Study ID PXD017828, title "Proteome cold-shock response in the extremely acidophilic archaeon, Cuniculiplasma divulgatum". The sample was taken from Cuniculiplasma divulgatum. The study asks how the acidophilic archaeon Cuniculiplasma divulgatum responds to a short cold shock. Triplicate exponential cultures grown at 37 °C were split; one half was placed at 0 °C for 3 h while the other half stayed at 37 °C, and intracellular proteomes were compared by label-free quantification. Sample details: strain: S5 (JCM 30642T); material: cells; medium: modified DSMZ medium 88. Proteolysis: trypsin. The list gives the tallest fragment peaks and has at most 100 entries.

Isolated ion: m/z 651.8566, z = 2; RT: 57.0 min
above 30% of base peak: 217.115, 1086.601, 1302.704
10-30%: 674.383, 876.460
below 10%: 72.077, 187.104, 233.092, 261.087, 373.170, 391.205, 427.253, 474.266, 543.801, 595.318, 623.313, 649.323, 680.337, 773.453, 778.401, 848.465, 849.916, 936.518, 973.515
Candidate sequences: {"TGVDIHGPVPLPT": 0.99}
Chemical formula: C59H95N15O18 | Theoretical neutral mass: 1301.6980 Da | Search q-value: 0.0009 | From protein: Small ribosomal subunit protein uS10 (rps10, A0A1N5VIN3) | Organism: Cuniculiplasma divulgatum | Measured neutral mass: 1301.699 Da | Cleavage: one end was not made by the enzyme | Order taken from the database: T1-D4, I5-H6, P8-V9, P12-T13
Ion assignments:
m/z 217.12: y2
m/z 427.25: y4
m/z 373.17: b4
m/z 623.31: b6
m/z 680.34: b7
m/z 876.46: b9
m/z 973.52: b10
m/z 1086.60: b11
m/z 543.80: b11++
m/z 595.32: a6
m/z 848.47: a9
m/z 1302.70: precursor